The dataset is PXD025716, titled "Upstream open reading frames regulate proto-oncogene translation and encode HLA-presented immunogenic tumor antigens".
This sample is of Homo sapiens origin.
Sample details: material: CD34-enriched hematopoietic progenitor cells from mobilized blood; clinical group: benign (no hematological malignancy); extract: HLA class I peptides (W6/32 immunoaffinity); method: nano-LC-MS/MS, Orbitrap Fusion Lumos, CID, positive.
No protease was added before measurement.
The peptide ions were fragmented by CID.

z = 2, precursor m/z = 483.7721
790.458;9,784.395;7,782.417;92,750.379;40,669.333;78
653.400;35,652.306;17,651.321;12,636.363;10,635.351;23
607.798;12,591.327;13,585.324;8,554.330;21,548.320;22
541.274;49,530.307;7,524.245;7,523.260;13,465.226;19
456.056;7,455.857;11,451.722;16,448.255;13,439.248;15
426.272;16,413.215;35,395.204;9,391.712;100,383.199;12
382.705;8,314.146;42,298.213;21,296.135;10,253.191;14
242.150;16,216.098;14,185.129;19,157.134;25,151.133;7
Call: ALLQQVHSA (0.99)
Elemental formula: C42H71N13O13
Calculated monoisotopic mass: 965.5294 Da
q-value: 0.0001
Neutral mass: 965.530 Da
Residues the ladder does not order: none
Fragment annotation:
* 314.146 = y3
* 413.215 = y4
* 541.274 = y5
* 669.333 = y6
* 782.417 = y7
* 391.712 = y7++
* 448.255 = y8++
* 185.129 = b2
* 298.213 = b3
* 426.272 = b4
* 554.330 = b5
* 653.400 = b6
* 790.458 = b7
* 439.248 = b8++
* 296.135 = y3-H2O
* 395.204 = y4-H2O
* 523.260 = y5-H2O
* 524.245 = y5-NH3
* 651.321 = y6-H2O
* 652.306 = y6-NH3
* 382.705 = y7-H2O++
* 383.199 = y7-NH3++
* 157.134 = a2
* 242.150 = int LQ